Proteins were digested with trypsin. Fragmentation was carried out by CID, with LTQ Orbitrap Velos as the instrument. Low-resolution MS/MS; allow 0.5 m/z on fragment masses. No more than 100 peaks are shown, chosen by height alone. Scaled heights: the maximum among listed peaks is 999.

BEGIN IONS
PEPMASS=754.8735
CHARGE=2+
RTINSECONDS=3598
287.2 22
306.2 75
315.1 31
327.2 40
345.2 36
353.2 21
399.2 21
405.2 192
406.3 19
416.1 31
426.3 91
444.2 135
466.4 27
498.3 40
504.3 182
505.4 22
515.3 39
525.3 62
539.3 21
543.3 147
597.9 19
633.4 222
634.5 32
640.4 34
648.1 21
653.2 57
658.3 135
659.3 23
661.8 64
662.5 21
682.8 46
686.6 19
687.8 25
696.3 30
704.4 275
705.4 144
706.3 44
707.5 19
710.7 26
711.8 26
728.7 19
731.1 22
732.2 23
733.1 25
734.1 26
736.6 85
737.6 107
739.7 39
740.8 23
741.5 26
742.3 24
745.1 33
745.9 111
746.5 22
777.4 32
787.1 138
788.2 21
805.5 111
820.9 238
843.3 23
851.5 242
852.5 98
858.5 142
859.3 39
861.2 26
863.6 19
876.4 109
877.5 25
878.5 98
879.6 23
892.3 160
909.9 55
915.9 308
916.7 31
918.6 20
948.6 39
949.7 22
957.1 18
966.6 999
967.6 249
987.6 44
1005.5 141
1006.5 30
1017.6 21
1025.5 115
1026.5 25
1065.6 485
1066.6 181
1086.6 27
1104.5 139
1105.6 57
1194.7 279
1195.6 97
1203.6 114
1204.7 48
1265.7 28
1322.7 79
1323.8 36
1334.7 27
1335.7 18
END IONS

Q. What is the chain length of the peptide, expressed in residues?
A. Length: 14 residues.

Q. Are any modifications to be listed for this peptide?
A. Modifications to report: none.

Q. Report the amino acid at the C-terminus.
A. Arginine (R).

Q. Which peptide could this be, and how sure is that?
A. VSGAEVDFAEVVMR (0.99)

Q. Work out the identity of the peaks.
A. 966.6 [y8], 1065.6 [y9], 1194.7 [y10], 704.4 [y6], 967.6 [y8 iso1], 851.5 [y7], 633.4 [y5], 405.2 [y3], 504.3 [y4], 1066.6 [y9 iso1], 543.3 [b6], 1005.5 [b10], 1104.5 [b11], 444.2 [b5], 658.3 [b7], 1203.6 [b12], 745.9 [precursor-H2O++], 805.5 [b8], 876.4 [b9], 852.5 [y7 iso1], 1195.6 [y10 iso1], 426.3 [b5-H2O or y7++], 1322.7 [y12], 306.2 [y2], 525.3 [b6-H2O], 1105.6 [b11 iso1], 1204.7 [b12 iso1], 515.3 [a6], 1323.8 [y12 iso1], 634.5 [y5 iso1], 777.4 [a8], 315.1 [b4], 1006.5 [b10 iso1], 1265.7 [y11], 1334.7 [b13], 877.5 [b9 iso1], 659.3 [b7 iso1], 505.4 [y4 iso1], 287.2 [a4], 406.3 [y3 iso1], 1335.7 [b13 iso1]

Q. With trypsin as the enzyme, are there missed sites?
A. Zero.